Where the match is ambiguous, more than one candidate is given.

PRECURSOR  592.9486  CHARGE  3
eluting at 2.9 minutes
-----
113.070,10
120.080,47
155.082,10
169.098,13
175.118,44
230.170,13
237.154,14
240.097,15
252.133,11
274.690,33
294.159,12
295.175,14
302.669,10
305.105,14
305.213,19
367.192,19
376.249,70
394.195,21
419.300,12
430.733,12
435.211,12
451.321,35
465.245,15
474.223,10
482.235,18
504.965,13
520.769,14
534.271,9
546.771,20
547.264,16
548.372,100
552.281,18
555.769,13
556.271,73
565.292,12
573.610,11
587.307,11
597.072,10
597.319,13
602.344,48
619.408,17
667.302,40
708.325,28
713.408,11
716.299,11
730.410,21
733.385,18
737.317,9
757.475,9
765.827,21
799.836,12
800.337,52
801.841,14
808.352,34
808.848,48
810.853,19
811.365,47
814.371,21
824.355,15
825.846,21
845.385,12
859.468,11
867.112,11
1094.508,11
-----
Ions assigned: [(175.118, "y1 +R"), (302.669, "y4^2 +IC(cam)R"), (733.385, "y5 +E"), (367.192, "y5^2"), (482.235, "y7^2 +TE"), (555.769, "y8^2 +F"), (465.245, "b1 +(tmtpro)-C(cam)"), (552.281, "b2 +S"), (667.302, "b3 +D"), (814.371, "b4 +F"), (474.223, "y3-NH3"), (587.307, "y4-NH3"), (294.159, "y4-NH3^2"), (845.385, "y6-NH3"), (546.771, "y8-H2O^2"), (547.264, "y8-NH3^2"), (534.271, "b2-H2O"), (120.080, "imm(F)"), (305.213, "intact tag")]
Shortlist:
* (tmtpro)-C(cam)SDFTEEIC(cam)RR [99%]
Monoisotopic mass: 1775.8255 Da; Mass error: -0.9 ppm; Explained intensity: 27%; Bond coverage: 7 of 10; Observed mass: 1775.824 Da; Order not shown by the fragments: T5-E6, I8-R10

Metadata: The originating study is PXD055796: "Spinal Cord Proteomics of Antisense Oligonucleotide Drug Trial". The biological source of the sample is Homo sapiens. Experimental condition: run type: fraction series; material: spinal cord tissue; extract: high-pH reversed-phase peptide fraction; fraction: 49. Proteolysis was carried out with trypsin. Measured on Orbitrap Astral (HCD).